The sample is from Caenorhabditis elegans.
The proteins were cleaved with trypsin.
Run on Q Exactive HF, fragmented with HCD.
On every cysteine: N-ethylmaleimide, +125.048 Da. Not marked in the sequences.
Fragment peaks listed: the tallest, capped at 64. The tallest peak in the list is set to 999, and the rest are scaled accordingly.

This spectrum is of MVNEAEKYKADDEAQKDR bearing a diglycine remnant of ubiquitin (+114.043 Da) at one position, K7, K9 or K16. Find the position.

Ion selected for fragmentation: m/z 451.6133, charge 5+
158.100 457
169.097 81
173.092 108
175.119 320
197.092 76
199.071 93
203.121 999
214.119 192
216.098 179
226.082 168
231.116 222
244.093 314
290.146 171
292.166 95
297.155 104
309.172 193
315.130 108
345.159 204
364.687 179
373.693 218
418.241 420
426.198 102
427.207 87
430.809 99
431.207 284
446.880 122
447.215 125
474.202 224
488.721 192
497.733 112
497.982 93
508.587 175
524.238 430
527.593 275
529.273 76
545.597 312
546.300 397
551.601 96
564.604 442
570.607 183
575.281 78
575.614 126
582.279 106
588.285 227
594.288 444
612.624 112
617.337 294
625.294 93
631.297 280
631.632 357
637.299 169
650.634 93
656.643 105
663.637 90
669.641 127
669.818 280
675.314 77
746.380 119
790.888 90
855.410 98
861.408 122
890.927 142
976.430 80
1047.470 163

The modification is located at K7, i.e. MVNEAEK[GG]YKADDEAQKDR. Localization to K7 is in line with y11+++ at 446.880, y10++ at 588.285 and y11++ at 669.818; localization to K9 is not. It is K7, and not K16, that fits y3 at 418.241, y9++ at 524.238 and y4 at 546.300.

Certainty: firm
Fragment annotation: 203.121 -> a2, 594.288 -> y14+++, 524.238 -> y9++, 418.241 -> y3, 546.300 -> y4, 175.119 -> y1, 244.093 -> int NE, 617.337 -> y5, 431.207 -> y7++, 631.297 -> b10-NH3++, 669.818 -> y11++, 527.593 -> y12+++, 588.285 -> y10++, 474.202 -> b4, 231.116 -> b2, 373.693 -> y6++, 345.159 -> b3, 309.172 -> y5++, 214.119 -> int VN, 488.721 -> y8++, 570.607 -> y13+++, 216.098 -> int NE-CO, 364.687 -> y6-H2O++, 290.146 -> y2, 637.299 -> y15+++, 226.082 -> int NE-H2O, 1047.470 -> y9, 890.927 -> y14++, 447.215 -> y11+++ isotope, 446.880 -> y11+++, 861.408 -> y7, 746.380 -> y6, 315.130 -> int NEA, 855.410 -> y13++, 292.166 -> int YK, 790.888 -> y12++, 976.430 -> y8, 675.314 -> y16+++, 529.273 -> y4-NH3